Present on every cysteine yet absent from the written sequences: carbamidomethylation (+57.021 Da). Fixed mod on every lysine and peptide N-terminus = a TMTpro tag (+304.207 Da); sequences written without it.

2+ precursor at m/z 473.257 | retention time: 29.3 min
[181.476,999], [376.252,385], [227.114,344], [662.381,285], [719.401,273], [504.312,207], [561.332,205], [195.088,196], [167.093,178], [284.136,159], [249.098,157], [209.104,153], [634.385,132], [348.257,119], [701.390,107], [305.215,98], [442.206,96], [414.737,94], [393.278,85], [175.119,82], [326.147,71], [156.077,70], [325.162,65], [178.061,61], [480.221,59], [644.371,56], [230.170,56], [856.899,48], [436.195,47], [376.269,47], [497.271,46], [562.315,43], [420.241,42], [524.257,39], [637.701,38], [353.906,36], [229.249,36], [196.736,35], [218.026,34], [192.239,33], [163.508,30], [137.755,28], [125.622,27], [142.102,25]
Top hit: AQGTGHA [99%]
Chemical formula: C33[13C]7H65N11[15N]2O13 | Monoisotopic mass: 944.5000 Da | Share of listed intensity explained: 55% | Bonds covered: 5 of 6 | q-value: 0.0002 | Organism: Mus musculus | Precursor neutral mass: 944.499 Da
Annotated peaks: y2+ = 227.114, y3+ = 284.136, y5+ = 442.206, b1+ = 376.252, b2+ = 504.312, b3+ = 561.332, b4+ = 662.381, b5+ = 719.401, y2-H2O+ = 209.104, b4-H2O+ = 644.371, b5-H2O+ = 701.390, a1+ = 348.257, a4+ = 634.385, int(GH-CO) = 167.093, int(GH) = 195.088, tag ion = 305.215

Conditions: Species listed for the study: Homo sapiens and Mus musculus. Recorded for this sample: run type: fraction series; material: hippocampus; tmt channels: wild type and Crbn knockout mice (4 each); fraction: 10. The digest was prepared with trypsin. Note that the data were acquired on Orbitrap Eclipse with HCD fragmentation.